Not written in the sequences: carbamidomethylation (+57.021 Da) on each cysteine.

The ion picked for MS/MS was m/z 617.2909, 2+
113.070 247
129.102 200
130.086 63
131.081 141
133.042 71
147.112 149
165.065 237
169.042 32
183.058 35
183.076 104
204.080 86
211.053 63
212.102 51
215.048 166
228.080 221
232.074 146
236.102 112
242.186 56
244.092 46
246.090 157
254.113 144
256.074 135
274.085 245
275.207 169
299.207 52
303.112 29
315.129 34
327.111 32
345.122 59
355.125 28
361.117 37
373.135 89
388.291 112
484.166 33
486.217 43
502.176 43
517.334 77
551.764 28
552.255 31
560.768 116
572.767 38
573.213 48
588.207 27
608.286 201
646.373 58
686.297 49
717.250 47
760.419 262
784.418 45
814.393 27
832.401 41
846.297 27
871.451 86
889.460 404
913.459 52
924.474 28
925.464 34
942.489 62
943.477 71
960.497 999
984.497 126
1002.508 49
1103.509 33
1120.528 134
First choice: [Acetyl]-ACAENEELKK
Chance of being right: 0.80
Neutral mass: 1232.567 Da
Fragment matches: y8 at 960.497, y7 at 889.460, y6 at 760.419, b2 at 274.085, parent-18(2+) at 608.286, y1-18 at 129.102, y2 at 275.207, a2 at 246.090, y1 at 147.112, int. CA at 232.074, b2-18 at 256.074, y9 at 1120.528, y9(2+) at 560.768, y3 at 388.291, int. ENE at 373.135, int. CA-28 at 204.080, y7-18 at 871.451, y4 at 517.334, y8-17 at 943.477, imm C(cam) at 133.042, y1-17 at 130.086, y8-18 at 942.489, b3 at 345.122, y5 at 646.373, int. LK at 242.186, b6 at 717.250, int. EN at 244.092, int. ENEE at 502.176, int. NEEL at 486.217, int. CAE at 361.117, int. AEN at 315.129, y9-17 at 1103.509, b3-18 at 327.111, y9-17(2+) at 552.255, y9-18(2+) at 551.764, int. ENE-18 at 355.125, b5 at 588.207, b7 at 846.297

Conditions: Material from Flavobacterium johnsoniae UW101 was analysed. Sample conditions: strain: UW101; extract: SDS-PAGE gel bands, trypsin digest. Cleavage enzyme: trypsin. Instrument of acquisition: Orbitrap Fusion Lumos.